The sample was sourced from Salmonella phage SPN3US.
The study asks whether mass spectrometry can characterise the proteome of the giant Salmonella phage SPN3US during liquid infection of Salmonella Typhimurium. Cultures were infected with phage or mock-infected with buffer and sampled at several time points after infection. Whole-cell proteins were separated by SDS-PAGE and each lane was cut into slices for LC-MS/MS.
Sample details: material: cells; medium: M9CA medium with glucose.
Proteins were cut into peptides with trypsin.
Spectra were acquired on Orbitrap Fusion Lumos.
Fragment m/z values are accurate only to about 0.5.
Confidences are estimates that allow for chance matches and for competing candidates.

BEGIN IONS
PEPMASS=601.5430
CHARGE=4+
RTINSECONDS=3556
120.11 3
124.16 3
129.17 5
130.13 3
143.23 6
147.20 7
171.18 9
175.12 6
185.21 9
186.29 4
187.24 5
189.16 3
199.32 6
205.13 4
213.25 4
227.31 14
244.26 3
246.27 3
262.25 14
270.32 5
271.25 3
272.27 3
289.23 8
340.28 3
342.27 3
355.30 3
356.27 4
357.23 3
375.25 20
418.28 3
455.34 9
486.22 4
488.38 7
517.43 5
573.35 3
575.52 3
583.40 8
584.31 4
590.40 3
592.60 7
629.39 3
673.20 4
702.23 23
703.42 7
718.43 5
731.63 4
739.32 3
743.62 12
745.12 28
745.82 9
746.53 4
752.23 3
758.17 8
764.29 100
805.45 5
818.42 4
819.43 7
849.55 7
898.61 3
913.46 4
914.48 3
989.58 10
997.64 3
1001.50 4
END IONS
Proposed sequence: LGESYRPDGMRPMPIGEVENR, probability 0.99
Mass error: -1.7 ppm
Bond coverage: 10 of 20
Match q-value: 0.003
Protein: Uncharacterized protein (SPN3US_0060, G5DEF3)
Protein positions: 94-114
Organism: Salmonella phage
Identified fragments: y(20)+++ at 764.29 | y(19)+++ at 745.12 | y(18)+++ at 702.23 | y(13)++ at 743.62 | b(13)++ at 745.82 | b(2)+ at 171.18 | y(2)+ at 289.23 | y(15)++ at 849.55 | y(1)+ at 175.12 | a(2)+ at 143.23 | y(4)+ at 517.43 | y(8)+ at 913.46 | y(3)+ at 418.28